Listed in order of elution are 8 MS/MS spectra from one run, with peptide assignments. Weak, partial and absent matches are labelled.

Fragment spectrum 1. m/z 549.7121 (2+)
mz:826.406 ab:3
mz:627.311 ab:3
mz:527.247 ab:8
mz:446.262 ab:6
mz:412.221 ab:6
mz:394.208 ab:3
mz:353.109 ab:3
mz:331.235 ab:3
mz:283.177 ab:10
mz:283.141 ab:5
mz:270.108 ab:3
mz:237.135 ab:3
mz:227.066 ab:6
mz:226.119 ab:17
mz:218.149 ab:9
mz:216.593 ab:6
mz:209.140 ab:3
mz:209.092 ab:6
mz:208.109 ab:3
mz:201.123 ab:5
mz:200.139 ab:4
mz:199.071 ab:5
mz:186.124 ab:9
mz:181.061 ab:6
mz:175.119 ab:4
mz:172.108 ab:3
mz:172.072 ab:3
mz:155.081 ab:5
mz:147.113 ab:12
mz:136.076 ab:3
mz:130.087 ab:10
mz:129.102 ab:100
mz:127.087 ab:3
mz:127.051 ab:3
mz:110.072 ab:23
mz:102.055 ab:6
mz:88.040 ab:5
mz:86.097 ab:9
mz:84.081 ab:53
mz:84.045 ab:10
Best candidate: no reliable match

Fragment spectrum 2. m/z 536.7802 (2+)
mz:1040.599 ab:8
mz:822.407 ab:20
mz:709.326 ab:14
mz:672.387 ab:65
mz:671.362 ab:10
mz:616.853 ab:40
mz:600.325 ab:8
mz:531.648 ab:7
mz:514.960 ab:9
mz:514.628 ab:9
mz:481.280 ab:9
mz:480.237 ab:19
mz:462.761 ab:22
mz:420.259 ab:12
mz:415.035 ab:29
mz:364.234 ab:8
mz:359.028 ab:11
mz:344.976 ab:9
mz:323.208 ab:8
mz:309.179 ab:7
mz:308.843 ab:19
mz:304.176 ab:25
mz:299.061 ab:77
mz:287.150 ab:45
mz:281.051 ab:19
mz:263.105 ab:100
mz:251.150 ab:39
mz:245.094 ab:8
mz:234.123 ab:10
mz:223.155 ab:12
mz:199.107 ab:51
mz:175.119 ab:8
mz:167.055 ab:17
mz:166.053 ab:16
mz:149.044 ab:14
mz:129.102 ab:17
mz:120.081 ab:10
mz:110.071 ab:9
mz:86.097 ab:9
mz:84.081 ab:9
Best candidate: LHLYEQGGR, probability 80%
Assignments:
m/z 175.119: y1+
m/z 709.326: y6+
m/z 822.407: y7+
m/z 480.237: y8++
m/z 251.150: b2+
m/z 364.234: b3+
m/z 223.155: a2+
m/z 86.097: Imm-L/I
m/z 110.071: Imm-H

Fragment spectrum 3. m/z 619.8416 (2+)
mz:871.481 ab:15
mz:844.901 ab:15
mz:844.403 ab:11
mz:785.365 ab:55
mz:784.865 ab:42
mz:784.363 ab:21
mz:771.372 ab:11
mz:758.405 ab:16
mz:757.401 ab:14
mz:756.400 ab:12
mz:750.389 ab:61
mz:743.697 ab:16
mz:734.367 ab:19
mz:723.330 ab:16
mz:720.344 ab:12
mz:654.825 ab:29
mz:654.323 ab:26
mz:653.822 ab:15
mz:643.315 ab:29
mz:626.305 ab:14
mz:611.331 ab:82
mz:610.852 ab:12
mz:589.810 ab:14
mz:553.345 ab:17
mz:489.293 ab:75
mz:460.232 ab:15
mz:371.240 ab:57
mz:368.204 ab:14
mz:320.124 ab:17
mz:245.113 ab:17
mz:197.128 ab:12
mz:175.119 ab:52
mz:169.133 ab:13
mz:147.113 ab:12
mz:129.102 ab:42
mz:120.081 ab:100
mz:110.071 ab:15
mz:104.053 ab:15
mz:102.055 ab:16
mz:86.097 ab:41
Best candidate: unknown

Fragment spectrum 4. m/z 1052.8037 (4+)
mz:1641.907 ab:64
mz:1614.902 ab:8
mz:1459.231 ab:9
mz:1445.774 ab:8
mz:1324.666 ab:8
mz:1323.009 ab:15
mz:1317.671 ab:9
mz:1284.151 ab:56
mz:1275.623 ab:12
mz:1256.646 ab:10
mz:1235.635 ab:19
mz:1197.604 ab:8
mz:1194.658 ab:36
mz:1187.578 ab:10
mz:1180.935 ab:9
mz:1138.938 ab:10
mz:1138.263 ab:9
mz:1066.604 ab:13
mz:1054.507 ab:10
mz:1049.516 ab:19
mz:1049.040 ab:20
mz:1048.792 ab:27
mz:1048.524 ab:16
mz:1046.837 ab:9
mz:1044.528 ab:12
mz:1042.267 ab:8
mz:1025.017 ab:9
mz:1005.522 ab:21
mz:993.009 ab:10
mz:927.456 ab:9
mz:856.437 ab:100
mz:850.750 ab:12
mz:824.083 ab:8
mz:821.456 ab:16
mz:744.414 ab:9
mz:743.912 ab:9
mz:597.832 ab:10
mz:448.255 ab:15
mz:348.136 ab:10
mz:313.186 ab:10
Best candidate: no confident match

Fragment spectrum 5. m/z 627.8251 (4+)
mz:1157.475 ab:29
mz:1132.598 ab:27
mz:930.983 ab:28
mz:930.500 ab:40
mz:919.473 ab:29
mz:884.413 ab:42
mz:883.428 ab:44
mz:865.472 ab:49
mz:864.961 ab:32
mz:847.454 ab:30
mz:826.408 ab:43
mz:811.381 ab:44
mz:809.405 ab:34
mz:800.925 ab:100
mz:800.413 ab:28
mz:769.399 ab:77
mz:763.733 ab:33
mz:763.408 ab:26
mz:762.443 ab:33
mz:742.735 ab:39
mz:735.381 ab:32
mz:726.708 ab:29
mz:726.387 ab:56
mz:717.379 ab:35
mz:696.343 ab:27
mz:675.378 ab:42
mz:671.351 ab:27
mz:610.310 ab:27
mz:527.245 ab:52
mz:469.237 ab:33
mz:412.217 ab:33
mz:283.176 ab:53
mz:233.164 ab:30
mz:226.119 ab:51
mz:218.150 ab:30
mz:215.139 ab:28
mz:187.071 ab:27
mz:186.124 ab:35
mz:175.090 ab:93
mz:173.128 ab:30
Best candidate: AMEGIFMKPSELLRAEVHHAEL, probability 70%
Assignments:
m/z 469.237: y4+
m/z 800.925: y14++
m/z 864.961: y15++
m/z 930.500: y16++
m/z 726.387: y19+++
m/z 769.399: y20+++
m/z 226.119: y4-H2O++
m/z 175.090: a2+

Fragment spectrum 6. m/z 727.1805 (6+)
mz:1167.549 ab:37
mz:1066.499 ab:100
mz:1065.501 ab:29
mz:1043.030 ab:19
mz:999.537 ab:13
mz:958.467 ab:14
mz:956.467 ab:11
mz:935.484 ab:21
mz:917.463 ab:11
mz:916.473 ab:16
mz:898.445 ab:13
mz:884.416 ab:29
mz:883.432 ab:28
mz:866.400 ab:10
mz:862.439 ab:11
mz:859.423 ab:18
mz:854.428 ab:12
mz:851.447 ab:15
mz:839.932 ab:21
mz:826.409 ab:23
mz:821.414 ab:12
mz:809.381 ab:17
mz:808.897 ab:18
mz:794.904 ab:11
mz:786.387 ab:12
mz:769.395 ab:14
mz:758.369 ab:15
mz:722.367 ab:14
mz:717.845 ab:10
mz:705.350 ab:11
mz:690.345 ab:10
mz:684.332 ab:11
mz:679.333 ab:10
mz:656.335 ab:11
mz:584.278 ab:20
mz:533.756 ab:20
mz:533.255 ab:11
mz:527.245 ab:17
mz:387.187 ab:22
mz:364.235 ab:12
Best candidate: no confident match

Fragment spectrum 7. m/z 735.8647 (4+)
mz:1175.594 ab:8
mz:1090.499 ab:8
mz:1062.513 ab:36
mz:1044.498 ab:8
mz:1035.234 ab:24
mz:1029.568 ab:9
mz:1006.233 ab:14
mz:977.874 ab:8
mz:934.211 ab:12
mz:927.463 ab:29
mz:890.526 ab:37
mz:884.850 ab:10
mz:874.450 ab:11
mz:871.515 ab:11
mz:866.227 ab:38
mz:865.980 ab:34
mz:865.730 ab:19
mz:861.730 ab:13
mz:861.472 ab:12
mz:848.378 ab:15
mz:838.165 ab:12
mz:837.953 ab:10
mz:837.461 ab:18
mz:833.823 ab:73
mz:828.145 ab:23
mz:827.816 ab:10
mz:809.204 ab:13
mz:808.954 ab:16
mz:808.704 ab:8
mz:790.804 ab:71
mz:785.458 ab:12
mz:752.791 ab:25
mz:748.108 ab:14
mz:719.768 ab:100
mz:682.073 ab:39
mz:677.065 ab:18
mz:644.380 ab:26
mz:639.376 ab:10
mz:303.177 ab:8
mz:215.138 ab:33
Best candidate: unknown

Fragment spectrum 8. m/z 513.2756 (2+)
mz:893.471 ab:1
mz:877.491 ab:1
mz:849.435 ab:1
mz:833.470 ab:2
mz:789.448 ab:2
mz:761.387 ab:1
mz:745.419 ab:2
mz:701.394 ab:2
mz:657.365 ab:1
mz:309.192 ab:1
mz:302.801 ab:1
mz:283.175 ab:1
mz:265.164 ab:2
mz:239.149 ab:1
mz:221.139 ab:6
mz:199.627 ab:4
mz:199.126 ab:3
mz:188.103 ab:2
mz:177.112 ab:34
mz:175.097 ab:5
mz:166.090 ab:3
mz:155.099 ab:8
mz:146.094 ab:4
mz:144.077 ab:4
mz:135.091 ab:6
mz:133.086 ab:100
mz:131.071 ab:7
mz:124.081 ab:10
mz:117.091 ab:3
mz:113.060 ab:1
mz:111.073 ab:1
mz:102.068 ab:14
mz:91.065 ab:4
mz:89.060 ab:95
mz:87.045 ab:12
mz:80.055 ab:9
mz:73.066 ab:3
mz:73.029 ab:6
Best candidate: no reliable match

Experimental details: Organism: Mus musculus. Conditions of this sample: strain: NRAS-mutated mouse melanoma cells; material: cultured melanoma cells; medium: HAM F-12 with 10% fetal bovine serum; extract: anti-ARAF immunoprecipitation, on-bead tryptic digest. Proteolysis: trypsin. Peptides were fragmented with HCD and the spectra were recorded on Q Exactive HF-X.